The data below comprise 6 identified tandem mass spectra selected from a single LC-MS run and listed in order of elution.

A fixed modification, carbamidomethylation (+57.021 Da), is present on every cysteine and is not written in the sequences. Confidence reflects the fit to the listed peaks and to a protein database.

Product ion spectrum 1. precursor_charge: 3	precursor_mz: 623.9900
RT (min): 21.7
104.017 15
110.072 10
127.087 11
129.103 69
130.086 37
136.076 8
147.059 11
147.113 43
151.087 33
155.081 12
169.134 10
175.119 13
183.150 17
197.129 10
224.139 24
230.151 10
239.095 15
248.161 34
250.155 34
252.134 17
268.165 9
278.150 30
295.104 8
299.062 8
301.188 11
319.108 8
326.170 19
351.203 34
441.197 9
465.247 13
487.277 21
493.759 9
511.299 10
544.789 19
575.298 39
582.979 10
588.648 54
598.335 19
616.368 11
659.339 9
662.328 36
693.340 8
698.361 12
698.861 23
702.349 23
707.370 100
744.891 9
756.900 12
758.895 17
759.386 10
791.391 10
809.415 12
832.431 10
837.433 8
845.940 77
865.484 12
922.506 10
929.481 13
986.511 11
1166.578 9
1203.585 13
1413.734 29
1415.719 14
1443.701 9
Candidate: [Acetyl]-M[Oxidation]APVPLDDSNRPASLTK, probability 90%
Formula: C79H132N22O28S
Theoretical neutral mass: 1868.9302 Da
Error: +9.6 ppm
Organism: Homo sapiens
Assigned peaks: 147.113: y1 | 248.161: y2 | 616.368: y6 | 487.277: y9²⁺ | 544.789: y10²⁺ | 1413.734: y13 | 707.370: y13²⁺ | 756.900: y14²⁺ | 129.103: y1-H2O | 130.086: y1-NH3 | 230.151: y2-H2O | 698.361: y13-H2O²⁺ | 698.861: y13-NH3²⁺ | 832.431: y16-NH3²⁺ | 268.165: APV internal | 326.170: PLD internal | 441.197: PLDD internal

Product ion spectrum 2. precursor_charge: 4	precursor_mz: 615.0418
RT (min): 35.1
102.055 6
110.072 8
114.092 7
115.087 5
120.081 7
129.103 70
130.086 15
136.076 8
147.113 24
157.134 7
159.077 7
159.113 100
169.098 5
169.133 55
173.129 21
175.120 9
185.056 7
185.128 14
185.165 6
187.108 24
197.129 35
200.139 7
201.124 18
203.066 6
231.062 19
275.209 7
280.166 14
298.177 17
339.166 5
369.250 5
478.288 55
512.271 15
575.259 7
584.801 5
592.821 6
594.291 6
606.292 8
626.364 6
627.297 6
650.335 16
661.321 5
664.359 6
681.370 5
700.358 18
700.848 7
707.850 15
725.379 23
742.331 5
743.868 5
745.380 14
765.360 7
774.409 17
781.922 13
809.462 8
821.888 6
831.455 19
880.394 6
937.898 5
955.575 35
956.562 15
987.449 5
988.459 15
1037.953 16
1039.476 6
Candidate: SVPVTVDDDDDDNDPENRIAKK, probability 99%
Formula: C100H161N29O43
Theoretical neutral mass: 2456.1303 Da
Error: +3.2 ppm
Organism: Homo sapiens
Assigned peaks: 147.113: y1 | 275.209: y2 | 955.575: y8 | 478.288: y8²⁺ | 592.821: y10²⁺ | 650.335: y11²⁺ | 707.850: y12²⁺ | 765.360: y13²⁺ | 880.394: y15²⁺ | 937.898: y16²⁺ | 987.449: y17²⁺ | 1037.953: y18²⁺ | 187.108: b2 | 129.103: y1-H2O | 130.086: y1-NH3 | 169.098: b2-H2O | 159.113: a2 | 280.166: PVT-H2O internal | 298.177: PVT internal | 512.271: PVTVD internal | 627.297: PVTVDD internal | 681.370: PENRIA internal | 102.055: Imm-E

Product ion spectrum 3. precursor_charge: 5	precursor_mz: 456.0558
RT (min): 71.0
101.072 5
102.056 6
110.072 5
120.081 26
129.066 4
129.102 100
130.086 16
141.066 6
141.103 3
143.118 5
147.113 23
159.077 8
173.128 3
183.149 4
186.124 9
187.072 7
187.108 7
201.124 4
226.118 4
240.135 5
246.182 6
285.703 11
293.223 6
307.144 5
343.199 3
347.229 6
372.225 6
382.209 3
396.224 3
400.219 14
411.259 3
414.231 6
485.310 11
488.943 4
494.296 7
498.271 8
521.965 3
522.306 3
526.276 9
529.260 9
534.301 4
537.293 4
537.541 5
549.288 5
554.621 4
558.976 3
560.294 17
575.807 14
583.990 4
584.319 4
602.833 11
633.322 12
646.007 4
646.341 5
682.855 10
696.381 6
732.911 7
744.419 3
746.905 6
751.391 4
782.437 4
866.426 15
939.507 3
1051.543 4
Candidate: IKVSGLGEKVDVGKDQEFTVK, probability 99%
Formula: C101H170N26O33
Theoretical neutral mass: 2275.2424 Da
Error: +0.1 ppm
Organism: Homo sapiens
Assigned peaks: 147.113: y1 | 246.182: y2 | 347.229: y3 | 494.296: y4 | 751.391: y6 | 866.426: y7 | 1051.543: y9 | 526.276: y9²⁺ | 575.807: y10²⁺ | 633.322: y11²⁺ | 682.855: y12²⁺ | 746.905: y13²⁺ | 498.271: y13³⁺ | 560.294: y15³⁺ | 646.007: y18³⁺ | 485.310: b5 | 129.102: y1-H2O | 130.086: y1-NH3 | 411.259: b4-NH3 | 343.199: KVD internal | 372.225: KVSG internal | 400.219: DVGK internal | 101.072: Imm-Q | 102.056: Imm-E | 120.081: Imm-F | 646.341: y18³⁺ M+1

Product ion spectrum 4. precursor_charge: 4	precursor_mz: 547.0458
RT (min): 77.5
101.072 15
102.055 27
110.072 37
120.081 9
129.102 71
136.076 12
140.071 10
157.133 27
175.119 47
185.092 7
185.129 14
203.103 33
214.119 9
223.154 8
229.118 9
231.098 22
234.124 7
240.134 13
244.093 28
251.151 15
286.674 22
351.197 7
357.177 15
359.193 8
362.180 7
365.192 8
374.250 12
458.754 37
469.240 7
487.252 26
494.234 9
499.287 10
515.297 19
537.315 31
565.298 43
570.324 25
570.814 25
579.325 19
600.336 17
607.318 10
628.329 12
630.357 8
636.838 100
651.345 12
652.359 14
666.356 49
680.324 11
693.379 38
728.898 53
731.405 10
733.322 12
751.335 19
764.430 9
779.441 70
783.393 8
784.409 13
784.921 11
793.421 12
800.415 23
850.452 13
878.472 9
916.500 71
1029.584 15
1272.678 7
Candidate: TEKQLEAIDQLHLEYAKR, probability 99%
Formula: C96H157N27O31
Theoretical neutral mass: 2184.1539 Da
Error: +0.1 ppm
Organism: Homo sapiens
Assigned peaks: 175.119: y1 | 374.250: y3 | 537.315: y4 | 666.356: y5 | 779.441: y6 | 916.500: y7 | 458.754: y7²⁺ | 1029.584: y8 | 515.297: y8²⁺ | 579.325: y9²⁺ | 1272.678: y10 | 636.838: y10²⁺ | 693.379: y11²⁺ | 728.898: y12²⁺ | 793.421: y13²⁺ | 652.359: y16³⁺ | 231.098: b2 | 359.193: b3 | 487.252: b4 | 600.336: b5 | 365.192: b6²⁺ | 800.415: b7 | 628.329: b16³⁺ | 570.324: y9-H2O²⁺ | 570.814: y9-NH3²⁺ | 784.409: y13-H2O²⁺ | 469.240: b4-H2O | 783.393: b7-NH3 | 203.103: a2 | 157.133: AI-CO internal | 185.129: AI internal | 223.154: LH-CO internal | 229.118: ID internal | 244.093: DQ internal | 251.151: LH internal | 357.177: IDQ internal | 494.234: DQLH internal | 499.287: EKQL internal | 101.072: Imm-Q | 102.055: Imm-E | 110.072: Imm-H | 136.076: Imm-Y

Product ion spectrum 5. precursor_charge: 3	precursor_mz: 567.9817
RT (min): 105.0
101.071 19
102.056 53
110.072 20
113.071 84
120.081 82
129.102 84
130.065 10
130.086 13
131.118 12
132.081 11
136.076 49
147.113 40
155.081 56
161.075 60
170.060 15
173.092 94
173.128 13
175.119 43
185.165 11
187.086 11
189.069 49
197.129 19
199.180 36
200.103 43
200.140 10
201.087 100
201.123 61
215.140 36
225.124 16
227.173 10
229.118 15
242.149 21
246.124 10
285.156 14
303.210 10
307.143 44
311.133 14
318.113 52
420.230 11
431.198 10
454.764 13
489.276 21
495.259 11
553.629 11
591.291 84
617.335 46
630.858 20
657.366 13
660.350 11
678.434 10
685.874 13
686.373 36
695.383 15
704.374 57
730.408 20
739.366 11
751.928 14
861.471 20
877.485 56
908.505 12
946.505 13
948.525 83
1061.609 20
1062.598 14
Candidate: AELQAQIAFLQGERK, probability 99%
Formula: C75H124N22O23
Theoretical neutral mass: 1700.9210 Da
Error: +1.4 ppm
Organism: Homo sapiens
Assigned peaks: 147.113: y1 | 303.210: y2 | 489.276: y4 | 617.335: y5 | 730.408: y6 | 877.485: y7 | 948.525: y8 | 1061.609: y9 | 630.858: y11²⁺ | 201.087: b2 | 129.102: y1-H2O | 130.086: y1-NH3 | 685.874: y12-H2O²⁺ | 686.373: y12-NH3²⁺ | 495.259: b5-H2O | 173.092: a2 | 101.071: Imm-Q | 102.056: Imm-E | 120.081: Imm-F

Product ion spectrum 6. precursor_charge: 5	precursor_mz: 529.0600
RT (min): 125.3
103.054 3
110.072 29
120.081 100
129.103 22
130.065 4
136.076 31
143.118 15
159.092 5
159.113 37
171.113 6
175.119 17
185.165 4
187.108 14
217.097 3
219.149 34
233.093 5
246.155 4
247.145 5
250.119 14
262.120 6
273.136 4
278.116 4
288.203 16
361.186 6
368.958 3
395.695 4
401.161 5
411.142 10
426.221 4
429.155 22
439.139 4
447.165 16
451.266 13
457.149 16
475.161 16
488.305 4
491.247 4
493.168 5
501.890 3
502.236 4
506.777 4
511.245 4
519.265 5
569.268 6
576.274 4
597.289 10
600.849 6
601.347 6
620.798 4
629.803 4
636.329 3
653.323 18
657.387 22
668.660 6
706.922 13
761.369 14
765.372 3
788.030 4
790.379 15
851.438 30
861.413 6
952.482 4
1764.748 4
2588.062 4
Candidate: VFNYNTLERVHMFEAHSDYIR, probability 99%
Formula: C119H173N33O34S
Theoretical neutral mass: 2640.2543 Da
Error: +3.5 ppm
Organism: Homo sapiens
Assigned peaks: 175.119: y1 | 288.203: y2 | 451.266: y3 | 653.323: y5 | 790.379: y6 | 395.695: y6²⁺ | 861.413: y7 | 569.268: y9²⁺ | 502.236: y12³⁺ | 597.289: y14³⁺ | 668.660: y16³⁺ | 247.145: b2 | 361.186: b3 | 219.149: a2 | 262.120: FN internal | 110.072: Imm-H | 120.081: Imm-F | 136.076: Imm-Y

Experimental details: The sample was taken from Homo sapiens. Sample details: material: peripheral blood mononuclear cells; treatment: inflammatory stimulation plus dexamethasone; extract: nuclear proteins; method: Q Exactive LC-MS/MS. The protease used was trypsin. Acquired with HCD fragmentation.